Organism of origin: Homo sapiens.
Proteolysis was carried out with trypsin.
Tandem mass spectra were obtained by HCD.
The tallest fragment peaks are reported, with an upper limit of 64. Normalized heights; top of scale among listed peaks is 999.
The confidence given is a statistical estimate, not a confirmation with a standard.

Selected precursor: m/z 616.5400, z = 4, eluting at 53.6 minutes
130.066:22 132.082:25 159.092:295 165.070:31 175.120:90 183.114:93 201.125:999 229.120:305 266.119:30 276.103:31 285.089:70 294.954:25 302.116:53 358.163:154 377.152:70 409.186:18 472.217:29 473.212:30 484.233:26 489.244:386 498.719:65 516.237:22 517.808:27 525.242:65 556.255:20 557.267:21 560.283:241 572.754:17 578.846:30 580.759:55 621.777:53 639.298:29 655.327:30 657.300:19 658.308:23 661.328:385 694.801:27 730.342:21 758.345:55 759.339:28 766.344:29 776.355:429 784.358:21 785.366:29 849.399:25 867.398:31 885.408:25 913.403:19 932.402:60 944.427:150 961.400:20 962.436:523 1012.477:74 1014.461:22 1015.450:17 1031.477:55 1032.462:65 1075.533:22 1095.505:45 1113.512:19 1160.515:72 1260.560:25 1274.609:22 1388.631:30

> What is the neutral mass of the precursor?
It comes to 2462.131 Da, via (m/z − 1.00728) × 4.

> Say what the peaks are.
y1 +R: 175.120
y4 +GQE: 489.244
y5 +A: 560.283
y6 +T: 661.328
y7 +D: 776.355
y8 +W: 962.436
y9 +I: 1075.533
y14(2+): 849.399
b2 +DL: 229.120
b3 +E: 358.163
b7: 766.344
b8 +F: 913.403
b9 +V: 1012.477
b10 +T: 1113.512
b10(2+): 557.267
b11 +M(ox): 1260.560
b12 +Q: 1388.631
y4-NH3: 472.217
y7-H2O: 758.345
y7-NH3: 759.339
y8-H2O: 944.427
y8-NH3(2+): 473.212
b10-H2O: 1095.505
b11-H2O(2+): 621.777
a2: 201.125
a8: 885.408
int. M(ox)Q: 276.103
int. WD: 302.116
int. TM(ox)Q: 377.152
int. VDGH: 409.186
immonium W: 159.092

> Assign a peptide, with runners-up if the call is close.
* DLEVDGHFVTM(ox)QIWDTAGQER (firm)

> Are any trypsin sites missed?
Missed sites: 0.

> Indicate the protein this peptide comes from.
Ras-related protein Rab-9A (RAB9A, P51151), residues 48 to 68.

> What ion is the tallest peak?
The peak at m/z 201.125 comes from a2, that is, the first 2 residues (DL), charge 1+, minus CO.

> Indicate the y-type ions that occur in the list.
y1, y4, y5, y6, y7, y8, y9 and y14.